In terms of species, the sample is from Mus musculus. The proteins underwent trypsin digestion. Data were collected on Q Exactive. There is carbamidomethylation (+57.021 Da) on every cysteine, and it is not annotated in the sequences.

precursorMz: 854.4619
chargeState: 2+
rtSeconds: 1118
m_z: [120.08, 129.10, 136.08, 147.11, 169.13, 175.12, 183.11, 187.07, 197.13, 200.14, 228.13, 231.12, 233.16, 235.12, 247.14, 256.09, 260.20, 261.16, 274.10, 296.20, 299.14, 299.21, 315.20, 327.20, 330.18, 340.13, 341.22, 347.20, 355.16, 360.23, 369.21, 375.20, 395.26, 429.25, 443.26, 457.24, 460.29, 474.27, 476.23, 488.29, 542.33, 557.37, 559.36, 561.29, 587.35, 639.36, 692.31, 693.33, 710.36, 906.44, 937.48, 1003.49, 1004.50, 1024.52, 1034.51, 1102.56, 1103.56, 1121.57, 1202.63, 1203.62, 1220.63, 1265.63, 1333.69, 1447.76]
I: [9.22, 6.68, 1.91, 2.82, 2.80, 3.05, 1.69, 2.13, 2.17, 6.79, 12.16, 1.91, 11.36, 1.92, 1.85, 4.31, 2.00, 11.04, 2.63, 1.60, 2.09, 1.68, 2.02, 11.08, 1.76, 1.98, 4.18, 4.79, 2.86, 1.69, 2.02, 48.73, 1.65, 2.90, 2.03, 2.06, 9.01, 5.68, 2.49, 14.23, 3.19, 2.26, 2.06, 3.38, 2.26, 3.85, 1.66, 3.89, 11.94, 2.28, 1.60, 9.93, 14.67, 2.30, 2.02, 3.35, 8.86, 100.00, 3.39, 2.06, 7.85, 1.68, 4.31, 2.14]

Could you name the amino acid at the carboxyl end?
R (arginine).

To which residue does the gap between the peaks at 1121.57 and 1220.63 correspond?
Difference 99.06, in line with valine (V) (residue mass 99.07).

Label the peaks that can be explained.
120.08 [F immonium]; 169.13 [internal VP-CO]; 175.12 [y1]; 197.13 [internal VP]; 200.14 [internal IN-CO]; 228.13 [internal IN]; 233.16 [a2]; 235.12 [internal PH]; 261.16 [b2]; 299.14 [internal PSN]; 327.20 [internal NLV]; 341.22 [internal INL]; 347.20 [y3]; 375.20 [b3]; 460.29 [a4]; 488.29 [b4]; 559.36 [a5]; 561.29 [y10^2]; 587.35 [b5]; 693.33 [y6-NH3]; 710.36 [y6]; 937.48 [y8]; 1024.52 [y9]; 1103.56 [y10-H2O]; 1121.57 [y10]; 1202.63 [y11-H2O]; 1203.62 [y11-NH3]; 1220.63 [y11]; 1447.76 [y13]

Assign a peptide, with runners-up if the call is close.
FINLVPSNLPHEATR
Estimated confidence: 99%
Probable co-eluting peptide: GESVMVVPTLSEEEAK [z=2] - 147.11 [y1]; 187.07 [b2]; 274.10 [b3]; 476.23 [y4]; 692.31 [y6]; 906.44 [y8]; 1003.49 [y9]; 1102.56 [y10]